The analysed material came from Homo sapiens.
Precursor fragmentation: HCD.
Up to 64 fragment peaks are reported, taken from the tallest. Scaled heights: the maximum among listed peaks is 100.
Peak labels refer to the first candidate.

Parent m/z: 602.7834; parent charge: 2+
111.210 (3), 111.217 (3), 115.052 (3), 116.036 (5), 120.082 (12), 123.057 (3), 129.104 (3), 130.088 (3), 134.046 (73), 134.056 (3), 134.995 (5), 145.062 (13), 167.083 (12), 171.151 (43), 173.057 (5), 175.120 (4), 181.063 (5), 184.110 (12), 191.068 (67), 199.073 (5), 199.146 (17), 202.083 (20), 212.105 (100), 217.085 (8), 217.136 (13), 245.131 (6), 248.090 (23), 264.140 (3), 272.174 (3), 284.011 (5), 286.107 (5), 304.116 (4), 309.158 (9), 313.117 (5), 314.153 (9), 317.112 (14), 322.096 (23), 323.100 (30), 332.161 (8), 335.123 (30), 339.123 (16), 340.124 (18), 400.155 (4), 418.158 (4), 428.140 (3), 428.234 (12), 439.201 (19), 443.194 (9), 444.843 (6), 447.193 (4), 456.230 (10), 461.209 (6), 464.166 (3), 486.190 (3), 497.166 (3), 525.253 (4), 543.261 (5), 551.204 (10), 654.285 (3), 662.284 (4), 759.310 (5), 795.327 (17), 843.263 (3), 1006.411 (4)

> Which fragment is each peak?
134.046: y(1) | 191.068: y(2) | 248.090: y(3) | 335.123: y(4) | 464.166: y(5) | 551.204: y(6) | 795.327: y(8) | 199.146: b(2) | 116.036: y(1)-H2O | 173.057: y(2)-H2O | 317.112: y(4)-H2O | 171.151: a(2) | 115.052: int GG | 145.062: int SG | 184.110: int PN-CO | 199.073: int SE-H2O | 202.083: int SGG | 212.105: int PN | 217.085: int SE | 217.136: int PF-CO | 245.131: int PF | 286.107: int SES-H2O | 304.116: int SES | 309.158: int PNP | 314.153: int PFS-H2O | 332.161: int PFS | 456.230: int PNPF | 461.209: int PFSE | 543.261: int PNPFS | 120.082: imm(F)

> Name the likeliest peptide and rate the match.
VVPNPFSESGGD [99%]

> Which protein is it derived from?
DNA ligase 3 (LIG3, P49916), residues 122 to 133.

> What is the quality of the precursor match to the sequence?
The calculated value is m/z 602.7777, and the resulting error is +9.5 ppm.